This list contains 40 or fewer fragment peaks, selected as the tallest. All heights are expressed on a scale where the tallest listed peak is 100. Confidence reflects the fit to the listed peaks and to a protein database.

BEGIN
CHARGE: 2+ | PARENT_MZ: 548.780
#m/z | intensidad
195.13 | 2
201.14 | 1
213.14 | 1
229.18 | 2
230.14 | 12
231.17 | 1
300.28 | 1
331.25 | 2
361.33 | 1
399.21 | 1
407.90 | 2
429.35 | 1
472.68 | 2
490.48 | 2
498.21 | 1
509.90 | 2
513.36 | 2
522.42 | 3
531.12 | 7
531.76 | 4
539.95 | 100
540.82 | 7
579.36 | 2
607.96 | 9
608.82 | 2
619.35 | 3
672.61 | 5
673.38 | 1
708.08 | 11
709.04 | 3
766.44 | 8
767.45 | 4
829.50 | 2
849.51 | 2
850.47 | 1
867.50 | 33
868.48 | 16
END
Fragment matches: 361.33 (y3 +TIK); 619.35 (y5 +EE); 766.44 (y6 +F); 867.50 (y7 +T); 230.14 (b2 +TQ); 849.51 (y7-H2O); 539.95 (prec-H2O^2); 767.45 (y6 isotope); 868.48 (y7 isotope)
Candidates:
1. TQTFEETIK (0.99)
Modifications: none
Calculated mass: 1095.5448 Da
Share of listed intensity explained: 69%
Cleavages seen: 4 of 8
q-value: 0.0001
Neutral mass: 1095.545 Da
Residues whose order the peaks leave open: T1-Q2, T7-K9

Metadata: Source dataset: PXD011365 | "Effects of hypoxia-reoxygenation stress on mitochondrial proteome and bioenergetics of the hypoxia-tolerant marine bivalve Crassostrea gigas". Taxon: Magallana gigas. Sample details: material: gill mitochondria; extract: phosphoprotein-enriched mitochondrial proteins. Cleaved with trypsin. Fragment m/z values are accurate only to about 0.5.